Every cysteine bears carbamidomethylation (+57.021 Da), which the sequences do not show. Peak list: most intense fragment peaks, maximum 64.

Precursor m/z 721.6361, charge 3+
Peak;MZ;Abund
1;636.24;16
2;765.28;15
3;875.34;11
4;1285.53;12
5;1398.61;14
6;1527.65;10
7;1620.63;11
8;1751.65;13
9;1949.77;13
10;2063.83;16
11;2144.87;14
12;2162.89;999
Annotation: 636.24: y5, 765.28: y6, 1620.63: y13, 875.34: y14^2, 1949.77: y15, 2063.83: y16, 1285.53: b10, 1398.61: b11, 1527.65: b12, 2162.89: parent
Call: VNK[Lactyl]ECCHGDLLECADDR
Match confidence: possible, 40%

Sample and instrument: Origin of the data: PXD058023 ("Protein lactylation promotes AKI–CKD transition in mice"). The sample analysed here came from Mus musculus. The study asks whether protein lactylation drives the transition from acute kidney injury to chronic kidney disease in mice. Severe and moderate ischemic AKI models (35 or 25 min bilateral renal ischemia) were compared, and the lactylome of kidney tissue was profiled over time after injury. Sample conditions: material: kidney. The proteins underwent trypsin digestion. Data were collected on timsTOF Pro. Processing: isotope clusters collapsed and converted to charge 1; other peaks left as measured.